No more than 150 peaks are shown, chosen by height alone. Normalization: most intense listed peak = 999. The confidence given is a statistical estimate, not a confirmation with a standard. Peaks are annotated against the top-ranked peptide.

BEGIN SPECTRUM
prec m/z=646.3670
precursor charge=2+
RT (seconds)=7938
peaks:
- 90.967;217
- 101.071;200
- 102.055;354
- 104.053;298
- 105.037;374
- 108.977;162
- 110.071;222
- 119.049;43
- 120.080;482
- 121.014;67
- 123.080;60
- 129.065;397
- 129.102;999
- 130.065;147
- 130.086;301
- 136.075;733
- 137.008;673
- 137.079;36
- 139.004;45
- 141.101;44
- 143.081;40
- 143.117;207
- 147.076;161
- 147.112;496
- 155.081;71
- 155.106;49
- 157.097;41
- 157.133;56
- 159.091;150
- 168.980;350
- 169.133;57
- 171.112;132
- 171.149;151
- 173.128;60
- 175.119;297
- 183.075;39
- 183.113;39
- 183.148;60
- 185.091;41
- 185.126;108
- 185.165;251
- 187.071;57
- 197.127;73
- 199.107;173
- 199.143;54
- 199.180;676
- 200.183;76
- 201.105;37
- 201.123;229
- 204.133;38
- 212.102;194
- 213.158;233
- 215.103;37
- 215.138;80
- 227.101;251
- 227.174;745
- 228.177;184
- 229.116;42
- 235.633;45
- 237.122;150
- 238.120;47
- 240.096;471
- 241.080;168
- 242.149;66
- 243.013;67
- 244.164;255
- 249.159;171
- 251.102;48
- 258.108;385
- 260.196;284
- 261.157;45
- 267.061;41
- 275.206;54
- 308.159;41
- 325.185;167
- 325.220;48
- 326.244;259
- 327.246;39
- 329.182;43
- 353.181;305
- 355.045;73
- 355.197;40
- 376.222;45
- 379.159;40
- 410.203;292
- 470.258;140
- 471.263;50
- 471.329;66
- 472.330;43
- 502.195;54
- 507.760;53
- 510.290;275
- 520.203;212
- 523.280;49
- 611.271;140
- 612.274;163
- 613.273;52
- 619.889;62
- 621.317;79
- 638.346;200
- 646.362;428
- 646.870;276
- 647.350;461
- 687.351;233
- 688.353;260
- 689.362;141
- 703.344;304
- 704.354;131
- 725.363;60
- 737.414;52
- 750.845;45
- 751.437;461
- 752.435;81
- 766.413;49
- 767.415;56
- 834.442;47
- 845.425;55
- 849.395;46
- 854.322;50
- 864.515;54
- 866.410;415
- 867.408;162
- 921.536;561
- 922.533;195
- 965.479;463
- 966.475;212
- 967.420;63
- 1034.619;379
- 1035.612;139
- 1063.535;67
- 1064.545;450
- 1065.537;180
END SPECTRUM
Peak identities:
imm(Q): 101.071
a1: 102.055
y1-H2O: 129.102
y1-NH3: 130.086
imm(Y): 136.075
imm(Y) 13C: 137.079
y1: 147.112
b2-H2O: 240.096
b2-NH3: 241.080
b2: 258.108
y2: 260.196
int LQS: 329.182
b3-H2O: 353.181
y6++: 376.222
int QSY: 379.159
b4-H2O: 410.203
y4: 510.290
b5-H2O: 523.280
y5-NH3: 621.317
y5: 638.346
precursor++: 646.362
y6: 751.437
y6 13C: 752.435
y7: 864.515
y8: 921.536
y8 13C: 922.533
y9: 1034.619
Call: EQLGLLQSYLK
Confidence: confident
Competing matches: none found
Modified residues: none; Theoretical neutral mass: 1290.7184 Da; Matched intensity: 33%; Cleavages seen: 8 of 10; Neutral mass: 1290.719 Da; Residues the ladder does not order: E1-Q2, S8-Y9

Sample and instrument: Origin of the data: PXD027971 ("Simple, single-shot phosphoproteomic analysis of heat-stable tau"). Organisms in this study: Macaca mulatta and Rattus norvegicus. The digest was prepared with trypsin. Acquisition instrument: Q Exactive.